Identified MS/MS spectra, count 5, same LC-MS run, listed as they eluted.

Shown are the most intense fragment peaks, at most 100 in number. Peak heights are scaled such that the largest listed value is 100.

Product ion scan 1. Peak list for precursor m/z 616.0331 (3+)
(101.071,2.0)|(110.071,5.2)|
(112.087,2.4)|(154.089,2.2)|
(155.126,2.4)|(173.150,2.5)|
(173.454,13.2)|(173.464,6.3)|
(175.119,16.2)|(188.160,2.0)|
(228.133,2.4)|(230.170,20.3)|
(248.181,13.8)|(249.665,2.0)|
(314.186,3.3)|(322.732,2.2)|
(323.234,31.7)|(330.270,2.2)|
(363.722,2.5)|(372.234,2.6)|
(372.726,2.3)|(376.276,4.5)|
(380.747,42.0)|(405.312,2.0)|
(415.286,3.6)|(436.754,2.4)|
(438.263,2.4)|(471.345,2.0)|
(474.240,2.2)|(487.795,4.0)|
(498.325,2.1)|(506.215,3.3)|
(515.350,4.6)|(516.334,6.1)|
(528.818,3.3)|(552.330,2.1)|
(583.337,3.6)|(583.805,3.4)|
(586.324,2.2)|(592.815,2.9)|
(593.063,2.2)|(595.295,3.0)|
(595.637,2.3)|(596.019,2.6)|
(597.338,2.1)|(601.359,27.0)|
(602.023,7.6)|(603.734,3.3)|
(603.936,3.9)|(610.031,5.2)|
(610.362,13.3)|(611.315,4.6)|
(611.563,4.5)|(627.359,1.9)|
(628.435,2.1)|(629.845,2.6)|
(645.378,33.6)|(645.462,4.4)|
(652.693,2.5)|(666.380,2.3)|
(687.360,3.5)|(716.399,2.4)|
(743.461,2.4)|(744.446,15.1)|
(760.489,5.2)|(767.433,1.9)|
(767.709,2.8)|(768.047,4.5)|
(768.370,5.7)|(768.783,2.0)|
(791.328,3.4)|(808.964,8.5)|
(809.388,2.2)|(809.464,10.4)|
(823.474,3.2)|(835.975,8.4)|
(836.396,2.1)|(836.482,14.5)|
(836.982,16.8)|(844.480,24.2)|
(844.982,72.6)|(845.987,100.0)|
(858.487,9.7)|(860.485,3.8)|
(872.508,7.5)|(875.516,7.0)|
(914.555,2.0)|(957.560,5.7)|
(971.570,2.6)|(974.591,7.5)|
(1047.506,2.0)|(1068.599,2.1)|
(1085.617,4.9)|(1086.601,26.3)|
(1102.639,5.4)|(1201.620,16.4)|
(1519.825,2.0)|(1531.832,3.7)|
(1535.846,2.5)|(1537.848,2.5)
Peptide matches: {"[TMT6plex]-KGTEVQVDDIK[TMT6plex]R": "90%", "K[TMT6plex]GTEVQVDDIK[TMT6plex]R": "10%"}
The doubt is over which residue is modified.
Precursor error: +2.7 ppm; Taxon: Homo sapiens
Identified fragments, taking the likeliest candidate: imm. Q (101.071), imm. R-NH3 (112.087), y1+ (175.119), int. VQ (228.133), cleaved tag (230.170), b3-H2O++ (249.665), b4-H2O++ (314.186), y3++ (323.234), a1+ (330.270), b5-H2O++ (363.722), y4-NH3++ (372.234), b5++ (372.726), y4++ (380.747), b2+ (415.286), b6++ (436.754), y5++ (438.263), int. IK[TMT6plex] (471.345), y6++ (487.795), b3-H2O+ (498.325), y2-NH3+ (515.350), b3+ (516.334), y8++ (601.359), precursor-H2O+++ (610.031), precursor-NH3+++ (610.362), b4-H2O+ (627.359), y3-NH3+ (628.435), b4+ (645.378), y3+ (645.462), y10++ (716.399), y4-NH3+ (743.461), b5+ (744.446), y4+ (760.489), b11++ (836.482), b11++ 13C (836.982), y5-NH3+ (858.487), b6+ (872.508), y5+ (875.516), y6-NH3+ (957.560), b7+ (971.570), y6+ (974.591), b8-H2O+ (1068.599), y7-NH3+ (1085.617), b8+ (1086.601), y7+ (1102.639), b9+ (1201.620)

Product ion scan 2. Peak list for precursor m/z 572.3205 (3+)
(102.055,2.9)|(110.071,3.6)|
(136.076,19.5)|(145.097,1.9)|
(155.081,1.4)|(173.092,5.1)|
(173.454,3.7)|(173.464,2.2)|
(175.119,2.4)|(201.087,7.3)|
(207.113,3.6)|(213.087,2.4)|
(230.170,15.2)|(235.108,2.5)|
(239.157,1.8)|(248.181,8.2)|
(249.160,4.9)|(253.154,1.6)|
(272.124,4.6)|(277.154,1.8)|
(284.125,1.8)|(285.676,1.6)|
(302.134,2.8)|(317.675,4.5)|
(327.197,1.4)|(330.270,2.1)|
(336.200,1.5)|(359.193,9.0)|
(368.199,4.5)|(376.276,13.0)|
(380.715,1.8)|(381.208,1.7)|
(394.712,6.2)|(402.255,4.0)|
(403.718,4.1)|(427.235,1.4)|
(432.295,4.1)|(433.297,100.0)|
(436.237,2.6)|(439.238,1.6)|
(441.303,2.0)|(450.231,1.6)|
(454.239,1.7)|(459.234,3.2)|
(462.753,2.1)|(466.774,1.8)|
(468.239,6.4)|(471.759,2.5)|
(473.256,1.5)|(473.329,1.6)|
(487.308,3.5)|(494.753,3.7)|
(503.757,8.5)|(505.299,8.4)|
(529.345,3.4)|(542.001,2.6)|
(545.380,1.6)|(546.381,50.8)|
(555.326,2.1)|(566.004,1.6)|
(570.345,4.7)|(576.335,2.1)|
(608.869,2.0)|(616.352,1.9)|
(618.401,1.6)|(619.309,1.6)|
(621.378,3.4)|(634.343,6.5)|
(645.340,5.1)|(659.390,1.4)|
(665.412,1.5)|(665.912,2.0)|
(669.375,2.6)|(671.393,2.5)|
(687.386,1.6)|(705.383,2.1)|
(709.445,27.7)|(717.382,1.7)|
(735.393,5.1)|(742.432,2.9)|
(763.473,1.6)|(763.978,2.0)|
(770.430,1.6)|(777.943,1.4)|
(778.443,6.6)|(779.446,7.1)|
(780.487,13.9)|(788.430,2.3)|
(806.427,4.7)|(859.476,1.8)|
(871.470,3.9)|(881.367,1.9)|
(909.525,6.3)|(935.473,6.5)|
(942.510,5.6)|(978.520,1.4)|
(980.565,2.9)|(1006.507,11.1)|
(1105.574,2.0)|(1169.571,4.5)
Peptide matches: {"M[Oxidation]K[TMT6plex]ETAEAYLGK[TMT6plex]": "99%"}
Precursor error: +1.1 ppm; Taxon: Homo sapiens
Identified fragments: imm. E (102.055), imm. Y (136.076), int. TA-CO (145.097), int. TA-H2O (155.081), int. TA (173.092), int. AE (201.087), int. AY-CO (207.113), cleaved tag (230.170), int. AY (235.108), int. YL-CO (249.160), b2++ (253.154), int. AEA (272.124), int. YL (277.154), int. ETA-H2O (284.125), int. ETA (302.134), b3++ (317.675), b4-H2O++ (359.193), b4++ (368.199), y1+ (376.276), b5-H2O++ (394.712), b5++ (403.718), y2+ (433.297), b2-CH4SO+ (441.303), b6-H2O++ (459.234), b6++ (468.239), int. K[TMT6plex]E (487.308), b7-H2O++ (494.753), b7++ (503.757), b2+ (505.299), y3+ (546.381), b3-CH4SO+ (570.345), b3+ (634.343), int. K[TMT6plex]ETA (659.390), b4-CH4SO+ (671.393), y4+ (709.445), b4-H2O+ (717.382), b4+ (735.393), b5-CH4SO+ (742.432), y5+ (780.487), b5+ (806.427), b6-CH4SO+ (871.470), y6+ (909.525), b6+ (935.473), b7-CH4SO+ (942.510), y7+ (980.565), b7+ (1006.507), b8-CH4SO+ (1105.574), b8+ (1169.571)

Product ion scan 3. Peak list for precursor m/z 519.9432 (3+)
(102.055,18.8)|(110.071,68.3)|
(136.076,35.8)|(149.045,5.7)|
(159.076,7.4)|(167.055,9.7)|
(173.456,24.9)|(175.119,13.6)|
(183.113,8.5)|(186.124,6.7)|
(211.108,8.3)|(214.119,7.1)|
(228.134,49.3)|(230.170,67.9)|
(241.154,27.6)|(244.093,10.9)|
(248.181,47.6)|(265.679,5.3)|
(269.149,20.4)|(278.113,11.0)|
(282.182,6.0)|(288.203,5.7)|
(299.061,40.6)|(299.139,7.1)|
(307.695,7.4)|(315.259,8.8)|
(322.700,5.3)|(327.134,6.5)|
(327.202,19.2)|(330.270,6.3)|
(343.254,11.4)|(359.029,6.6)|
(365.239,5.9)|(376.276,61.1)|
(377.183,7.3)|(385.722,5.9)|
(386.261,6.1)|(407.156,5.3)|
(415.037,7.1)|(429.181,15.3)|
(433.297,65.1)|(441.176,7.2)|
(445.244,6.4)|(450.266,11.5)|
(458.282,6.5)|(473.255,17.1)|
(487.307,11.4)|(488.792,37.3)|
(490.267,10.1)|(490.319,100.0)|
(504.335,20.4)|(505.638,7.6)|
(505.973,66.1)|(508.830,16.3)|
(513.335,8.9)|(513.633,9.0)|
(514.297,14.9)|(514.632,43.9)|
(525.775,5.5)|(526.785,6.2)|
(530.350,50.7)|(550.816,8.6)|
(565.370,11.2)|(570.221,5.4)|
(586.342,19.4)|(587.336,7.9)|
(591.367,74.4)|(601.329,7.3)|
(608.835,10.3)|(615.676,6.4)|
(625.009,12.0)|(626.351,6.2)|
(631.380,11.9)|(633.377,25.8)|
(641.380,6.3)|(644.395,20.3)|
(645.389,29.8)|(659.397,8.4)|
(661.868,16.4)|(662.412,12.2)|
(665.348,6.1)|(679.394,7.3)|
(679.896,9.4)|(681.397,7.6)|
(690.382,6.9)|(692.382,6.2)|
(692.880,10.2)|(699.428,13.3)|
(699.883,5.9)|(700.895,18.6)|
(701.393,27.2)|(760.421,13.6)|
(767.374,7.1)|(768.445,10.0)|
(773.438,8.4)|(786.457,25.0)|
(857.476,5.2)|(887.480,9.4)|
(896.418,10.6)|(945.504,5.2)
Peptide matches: {"INVYYNEATGGK[TMT6plex]": "99%"}
Precursor error: +2.6 ppm; Taxon: Homo sapiens
Identified fragments: imm. E (102.055), imm. Y (136.076), b2-NH3+ (211.108), b2+ (228.134), cleaved tag (230.170), y5-H2O++ (322.700), b3+ (327.202), y1+ (376.276), int. NVY (377.183), int. YNE (407.156), y2+ (433.297), int. YYN (441.176), b4+ (490.267), y3+ (490.319), y8-H2O++ (525.775), int. YYNE (570.221), y4+ (591.367), y5-H2O+ (644.395), b6+ (767.374), y6-H2O+ (773.438), y7-H2O+ (887.480), b7+ (896.418)

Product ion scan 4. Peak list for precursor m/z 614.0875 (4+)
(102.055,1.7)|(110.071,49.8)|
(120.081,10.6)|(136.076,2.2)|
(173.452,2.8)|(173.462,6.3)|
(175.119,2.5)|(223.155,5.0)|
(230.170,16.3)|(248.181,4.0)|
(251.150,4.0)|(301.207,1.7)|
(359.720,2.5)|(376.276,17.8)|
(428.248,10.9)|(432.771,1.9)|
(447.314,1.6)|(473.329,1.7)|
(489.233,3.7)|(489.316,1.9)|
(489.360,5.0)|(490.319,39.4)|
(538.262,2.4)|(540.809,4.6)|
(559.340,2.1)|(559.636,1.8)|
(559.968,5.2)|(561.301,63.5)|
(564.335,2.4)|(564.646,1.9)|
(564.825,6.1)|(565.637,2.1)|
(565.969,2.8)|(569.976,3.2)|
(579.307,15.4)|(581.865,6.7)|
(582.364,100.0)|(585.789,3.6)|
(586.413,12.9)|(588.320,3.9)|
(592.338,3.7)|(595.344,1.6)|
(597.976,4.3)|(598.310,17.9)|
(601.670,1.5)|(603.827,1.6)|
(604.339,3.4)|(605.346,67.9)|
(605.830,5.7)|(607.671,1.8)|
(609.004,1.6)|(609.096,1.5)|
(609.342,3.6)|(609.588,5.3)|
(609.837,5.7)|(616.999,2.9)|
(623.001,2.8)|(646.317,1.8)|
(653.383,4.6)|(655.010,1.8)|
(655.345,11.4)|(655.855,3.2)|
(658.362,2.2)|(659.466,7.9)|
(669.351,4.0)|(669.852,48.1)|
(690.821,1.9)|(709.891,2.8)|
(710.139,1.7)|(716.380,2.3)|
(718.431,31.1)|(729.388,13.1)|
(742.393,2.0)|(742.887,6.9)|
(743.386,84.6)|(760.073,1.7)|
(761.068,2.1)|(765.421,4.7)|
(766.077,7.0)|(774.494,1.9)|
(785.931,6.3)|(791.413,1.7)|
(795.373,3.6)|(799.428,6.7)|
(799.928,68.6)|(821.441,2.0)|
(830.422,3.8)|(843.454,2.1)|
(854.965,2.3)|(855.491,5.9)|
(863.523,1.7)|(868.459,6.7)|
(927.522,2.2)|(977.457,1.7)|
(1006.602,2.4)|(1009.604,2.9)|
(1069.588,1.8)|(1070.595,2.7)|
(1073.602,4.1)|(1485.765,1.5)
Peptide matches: {"[TMT6plex]-NYK[TMT6plex]SEEEFIHIN[Deamidated]NK[TMT6plex]": "99%"}
Precursor error: +0.1 ppm; Taxon: Homo sapiens
Identified fragments: imm. E (102.055), imm. H (110.071), imm. F (120.081), imm. Y (136.076), int. IH-CO (223.155), cleaved tag (230.170), int. IH (251.150), y4++ (359.720), y1+ (376.276), y5++ (428.248), b3++ (432.771), y2+ (490.319), b5++ (540.809), b10+++ (579.307), y3-NH3+ (588.320), y3+ (605.346), precursor-H2O++++ (609.588), precursor-NH3++++ (609.837), b11+++ (616.999), b12+++ (655.345), b7++ (669.852), y4+ (718.431), y10-H2O++ (742.887), b8++ (743.386), b9-NH3++ (791.413), b9++ (799.928), y5+ (855.491), b10++ (868.459), b8+ (1485.765)

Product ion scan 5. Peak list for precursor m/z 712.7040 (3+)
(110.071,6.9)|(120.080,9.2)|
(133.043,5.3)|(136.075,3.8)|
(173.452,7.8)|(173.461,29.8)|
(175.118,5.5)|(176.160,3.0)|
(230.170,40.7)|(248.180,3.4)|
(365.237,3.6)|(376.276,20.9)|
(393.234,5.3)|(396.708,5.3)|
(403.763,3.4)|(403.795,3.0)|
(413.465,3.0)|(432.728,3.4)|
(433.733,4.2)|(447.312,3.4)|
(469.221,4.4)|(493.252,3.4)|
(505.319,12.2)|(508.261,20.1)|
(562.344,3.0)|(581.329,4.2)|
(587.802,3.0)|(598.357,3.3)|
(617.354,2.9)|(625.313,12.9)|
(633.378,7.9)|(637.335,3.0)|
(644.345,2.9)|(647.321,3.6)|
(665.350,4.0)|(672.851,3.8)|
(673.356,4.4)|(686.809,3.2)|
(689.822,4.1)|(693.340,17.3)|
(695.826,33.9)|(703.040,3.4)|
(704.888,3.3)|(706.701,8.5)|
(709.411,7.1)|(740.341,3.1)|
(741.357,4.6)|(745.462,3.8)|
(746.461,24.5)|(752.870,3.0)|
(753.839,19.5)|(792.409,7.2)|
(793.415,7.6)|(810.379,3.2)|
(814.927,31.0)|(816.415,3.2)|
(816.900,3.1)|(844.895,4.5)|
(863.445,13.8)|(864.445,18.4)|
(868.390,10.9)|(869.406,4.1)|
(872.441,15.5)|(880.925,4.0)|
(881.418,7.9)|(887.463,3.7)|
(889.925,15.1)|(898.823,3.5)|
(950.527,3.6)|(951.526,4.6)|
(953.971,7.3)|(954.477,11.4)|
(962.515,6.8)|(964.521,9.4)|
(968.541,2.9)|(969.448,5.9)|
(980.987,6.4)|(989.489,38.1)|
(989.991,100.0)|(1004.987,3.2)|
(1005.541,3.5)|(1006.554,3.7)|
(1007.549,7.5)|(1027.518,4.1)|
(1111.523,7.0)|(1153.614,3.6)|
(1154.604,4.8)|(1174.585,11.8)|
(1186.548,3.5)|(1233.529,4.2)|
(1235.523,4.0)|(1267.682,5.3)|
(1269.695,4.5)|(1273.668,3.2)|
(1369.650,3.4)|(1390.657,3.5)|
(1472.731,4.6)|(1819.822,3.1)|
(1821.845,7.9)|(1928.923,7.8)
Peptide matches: {"[TMT6plex]-YDGQVAVFGSDLQEK[TMT6plex], carrying a sodium ion in place of a proton (+21.982 Da) at an undetermined site": "90%"}
Taxon: Homo sapiens
Identified fragments: imm. F (120.080), imm. Y (136.075), cleaved tag (230.170), a1+ (365.237), y1+ (376.276), b1+ (393.234), y2+ (505.319), b2+ (508.261), y8++ (587.802), y3+ (633.378), y9++ (637.335), a4+ (665.350), y10++ (672.851), y10++ 13C (673.356), b4+ (693.340), precursor-H2O+++ (706.701), y4+ (746.461), b5+ (792.409), y13++ (814.927), b6+ (863.445), y14++ (872.441), b7+ (962.515), y7+ (1027.518), y8+ (1174.585), y9+ (1273.668), b11+ (1390.657)

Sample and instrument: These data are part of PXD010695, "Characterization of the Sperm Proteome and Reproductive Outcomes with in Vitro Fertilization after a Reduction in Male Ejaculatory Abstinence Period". Sampled organism(s): Homo sapiens. Experimental condition: material: sperm from semen; clinical group: normal. Digested with trypsin. Acquired on Orbitrap Fusion with HCD.